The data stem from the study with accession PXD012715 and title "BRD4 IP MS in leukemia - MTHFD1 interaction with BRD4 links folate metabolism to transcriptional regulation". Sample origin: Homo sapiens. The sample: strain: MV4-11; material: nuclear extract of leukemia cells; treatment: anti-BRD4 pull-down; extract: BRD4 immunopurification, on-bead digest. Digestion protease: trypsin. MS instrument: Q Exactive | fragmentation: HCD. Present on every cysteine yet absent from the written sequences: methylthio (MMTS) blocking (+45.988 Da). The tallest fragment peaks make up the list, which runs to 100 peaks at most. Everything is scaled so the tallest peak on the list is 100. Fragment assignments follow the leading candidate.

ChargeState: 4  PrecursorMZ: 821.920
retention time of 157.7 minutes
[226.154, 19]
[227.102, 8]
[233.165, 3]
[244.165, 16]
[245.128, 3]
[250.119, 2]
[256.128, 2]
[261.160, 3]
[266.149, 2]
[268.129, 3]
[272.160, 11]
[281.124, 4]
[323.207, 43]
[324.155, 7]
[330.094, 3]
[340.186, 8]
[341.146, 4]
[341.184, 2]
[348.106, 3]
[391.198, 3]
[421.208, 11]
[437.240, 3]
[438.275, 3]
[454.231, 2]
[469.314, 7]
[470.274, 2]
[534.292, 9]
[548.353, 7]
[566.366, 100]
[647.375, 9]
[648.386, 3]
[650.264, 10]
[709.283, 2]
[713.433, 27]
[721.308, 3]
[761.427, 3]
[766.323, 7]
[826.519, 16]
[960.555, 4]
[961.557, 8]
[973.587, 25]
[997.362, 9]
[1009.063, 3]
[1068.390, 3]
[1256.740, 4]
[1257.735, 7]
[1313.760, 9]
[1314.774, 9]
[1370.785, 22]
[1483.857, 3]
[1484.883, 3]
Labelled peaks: y2 +PK = 244.17, y4 +PK = 469.31, y5 +P = 566.37, y6 +F = 713.43, y7 +I = 826.52, y8 +F = 973.59, y11 +PSV = 1256.74, y12 +G = 1313.76, y13 +G = 1370.79, y14 +L = 1483.86, y18(2+) = 960.56, b3 +TVA = 272.16, y2-H2O = 226.15, internal PE = 227.10, internal FI-CO = 233.17, internal FP = 245.13, internal APS = 256.13, internal FI = 261.16, internal PPK = 323.21, internal PPE = 324.16, internal PTC-H2O = 330.09, internal PEL = 340.19, internal GPSV = 341.18, internal PTC = 348.11, internal PPPE = 421.21, internal PPEL = 437.24, internal FPPK = 470.27, internal PPPEL = 534.29, internal PPPELL = 647.38, internal PSTCSK = 650.26, y12 isotope = 1314.77
Candidate: TVAPSTCSKPTCPPPELLGGPSVFIFPPKPK, 90%
Formula: C150H238N34O40S4
Explained intensity: 83%
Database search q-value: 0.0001
Neutral mass: 3283.651 Da